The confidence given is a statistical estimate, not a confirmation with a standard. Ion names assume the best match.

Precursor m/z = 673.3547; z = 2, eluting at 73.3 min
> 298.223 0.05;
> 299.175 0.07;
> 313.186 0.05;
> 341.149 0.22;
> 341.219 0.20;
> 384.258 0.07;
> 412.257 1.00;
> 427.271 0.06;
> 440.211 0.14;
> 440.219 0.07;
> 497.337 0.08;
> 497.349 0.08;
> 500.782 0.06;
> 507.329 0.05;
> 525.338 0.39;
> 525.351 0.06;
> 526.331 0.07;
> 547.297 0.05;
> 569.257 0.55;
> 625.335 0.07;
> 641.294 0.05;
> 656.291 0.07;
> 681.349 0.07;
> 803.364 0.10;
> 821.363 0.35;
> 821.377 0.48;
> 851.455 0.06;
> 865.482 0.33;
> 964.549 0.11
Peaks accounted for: [(313.19, "internal-QAI"), (341.15, "internal-PNE"), (341.22, "b3"), (384.26, "a4"), (412.26, "b4"), (497.35, "a5"), (507.33, "b5-H2O"), (525.34, "b5"), (569.26, "internal-PNEVE"), (656.29, "internal-PNEVES"), (803.36, "y7-H2O"), (821.36, "y7"), (865.48, "b8"), (964.55, "b9")]
Ranked matches:
  IVQAIPNEVESF, 90%
Elemental formula: C61H96N14O20
Mass error: +1.7 ppm
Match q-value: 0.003
Source protein: Internal (Core) protein (A0A6M4B765)
Precursor neutral mass: 1344.695 Da
Cleavage: one end was not made by the enzyme
Order not shown by the fragments: I1-Q3, P6-E8, E10-F12

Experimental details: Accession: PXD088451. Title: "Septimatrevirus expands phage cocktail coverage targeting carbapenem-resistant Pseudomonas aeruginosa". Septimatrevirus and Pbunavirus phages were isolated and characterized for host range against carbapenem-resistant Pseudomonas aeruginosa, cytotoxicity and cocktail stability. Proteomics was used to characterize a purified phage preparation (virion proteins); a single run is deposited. The protease used was trypsin. Instrument used: timsTOF HT.